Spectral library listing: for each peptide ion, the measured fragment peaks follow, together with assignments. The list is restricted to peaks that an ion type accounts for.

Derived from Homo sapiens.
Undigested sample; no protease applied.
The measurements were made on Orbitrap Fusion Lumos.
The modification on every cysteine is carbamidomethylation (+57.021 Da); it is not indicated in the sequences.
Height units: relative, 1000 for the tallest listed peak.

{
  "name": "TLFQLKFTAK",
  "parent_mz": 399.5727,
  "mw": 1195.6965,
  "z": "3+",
  "msms": [[101.071, 80, "immonium Q"], [120.081, 617, "immonium F"], [129.102, 174, "y1-H2O"], [130.086, 94, "y1-NH3"], [147.112, 82, "y1"], [187.144, 1000, "a2"], [197.128, 97, "b2-H2O"], [215.139, 71, "b2"], [218.149, 55, "y2"], [242.187, 34, "int. LK"], [276.133, 221, "int. FQ"], [319.197, 79, "y3"], [389.218, 50, "int. LFQ"], [418.255, 49, "y7(2+)"], [448.257, 48, "y4-H2O"], [466.265, 153, "y4"], [594.357, 156, "y5"], [707.444, 578, "y6"], [817.485, 310, "y7-H2O"], [835.501, 191, "y7"], [982.568, 670, "y8"], [1095.658, 182, "y9"]]
}
Posterior probability: 99%

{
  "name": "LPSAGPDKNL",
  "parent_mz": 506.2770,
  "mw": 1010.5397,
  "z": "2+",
  "msms": [[132.102, 18, "y1"], [157.097, 24, "int. PS-CO"], [183.149, 83, "a2"], [185.091, 33, "int. PS"], [211.144, 55, "b2"], [228.133, 18, "y2-H2O"], [229.117, 29, "y2-NH3"], [246.144, 24, "y2"], [298.176, 20, "b3"], [313.150, 25, "int. PSAG"], [341.181, 19, "int. PDK"], [374.238, 22, "y3"], [432.218, 18, "b9-NH3(2+)"], [440.728, 44, "b9(2+)"], [497.767, 35, "prec-NH3(2+)"], [525.228, 21, "int. PSAGPD"], [586.321, 34, "y5"], [626.315, 23, "y6-NH3"], [638.314, 41, "b7"], [643.339, 108, "y6"], [714.377, 69, "y7"], [766.410, 70, "b8"], [801.409, 269, "y8"], [881.441, 187, "y9-NH3"], [898.460, 1000, "y9"], [1011.542, 375, "prec"]]
}
Posterior probability: 99%